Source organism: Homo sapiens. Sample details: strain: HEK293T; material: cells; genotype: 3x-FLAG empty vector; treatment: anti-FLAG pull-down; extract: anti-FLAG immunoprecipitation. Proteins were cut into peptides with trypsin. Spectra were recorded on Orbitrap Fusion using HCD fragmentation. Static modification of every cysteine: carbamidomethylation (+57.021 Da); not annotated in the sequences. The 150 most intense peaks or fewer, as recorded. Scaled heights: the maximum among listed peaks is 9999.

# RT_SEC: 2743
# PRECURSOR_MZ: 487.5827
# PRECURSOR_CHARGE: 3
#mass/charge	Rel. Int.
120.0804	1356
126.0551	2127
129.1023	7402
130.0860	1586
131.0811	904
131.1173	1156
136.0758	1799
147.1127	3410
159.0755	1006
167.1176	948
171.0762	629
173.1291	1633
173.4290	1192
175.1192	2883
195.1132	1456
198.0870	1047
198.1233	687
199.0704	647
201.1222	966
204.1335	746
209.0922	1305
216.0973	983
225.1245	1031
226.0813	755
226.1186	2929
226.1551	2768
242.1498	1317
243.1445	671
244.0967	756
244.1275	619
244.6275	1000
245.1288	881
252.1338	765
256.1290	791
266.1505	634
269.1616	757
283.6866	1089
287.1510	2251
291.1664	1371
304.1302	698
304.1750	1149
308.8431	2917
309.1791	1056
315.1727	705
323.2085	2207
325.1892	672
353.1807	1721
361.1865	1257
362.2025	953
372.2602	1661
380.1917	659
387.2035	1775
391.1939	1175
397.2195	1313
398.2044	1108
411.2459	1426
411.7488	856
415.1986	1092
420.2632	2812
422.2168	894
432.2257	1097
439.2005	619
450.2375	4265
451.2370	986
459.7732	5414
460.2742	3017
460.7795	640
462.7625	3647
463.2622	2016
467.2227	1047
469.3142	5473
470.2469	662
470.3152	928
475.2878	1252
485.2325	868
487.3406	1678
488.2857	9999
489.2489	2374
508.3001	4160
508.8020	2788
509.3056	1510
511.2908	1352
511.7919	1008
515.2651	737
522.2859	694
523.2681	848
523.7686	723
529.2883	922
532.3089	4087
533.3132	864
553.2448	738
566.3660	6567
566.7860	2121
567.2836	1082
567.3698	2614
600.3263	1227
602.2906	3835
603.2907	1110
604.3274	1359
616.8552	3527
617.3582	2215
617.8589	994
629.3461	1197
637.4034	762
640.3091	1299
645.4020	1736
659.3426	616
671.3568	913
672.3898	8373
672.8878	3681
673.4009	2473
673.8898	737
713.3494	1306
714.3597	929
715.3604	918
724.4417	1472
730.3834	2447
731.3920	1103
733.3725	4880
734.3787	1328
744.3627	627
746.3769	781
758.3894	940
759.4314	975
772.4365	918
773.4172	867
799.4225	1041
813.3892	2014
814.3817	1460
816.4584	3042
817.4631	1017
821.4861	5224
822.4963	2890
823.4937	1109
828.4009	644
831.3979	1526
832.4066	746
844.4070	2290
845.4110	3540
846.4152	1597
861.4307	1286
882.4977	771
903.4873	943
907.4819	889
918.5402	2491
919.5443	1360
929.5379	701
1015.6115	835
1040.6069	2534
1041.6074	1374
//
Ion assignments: 175.1192 [y1], 198.0870 [b2-H2O], 199.0704 [b2-NH3], 216.0973 [b2], 244.6275 [y4++], 391.1939 [y3], 398.2044 [b4-H2O], 485.2325 [b5-H2O], 523.2681 [y9++], 523.7686 [y9++ iso1], 566.7860 [y10++], 567.2836 [y10++ iso1], 602.2906 [y5], 603.2907 [y5 iso1], 713.3494 [b7-H2O], 730.3834 [y6], 731.3920 [y6 iso1], 845.4110 [y7], 846.4152 [y7 iso1]
Match: QSLSSIDKNPSER (strong)
Modifications: none
Theoretical neutral mass: 1459.7267 Da
Error: -0.3 ppm
Protein match: Brefeldin A-inhibited guanine nucleotide-exchange protein 2 (ARFGEF2, Q9Y6D5)
Measured neutral mass: 1459.726 Da
Order taken from the database: Q1-S2, S5-I6, S11-E12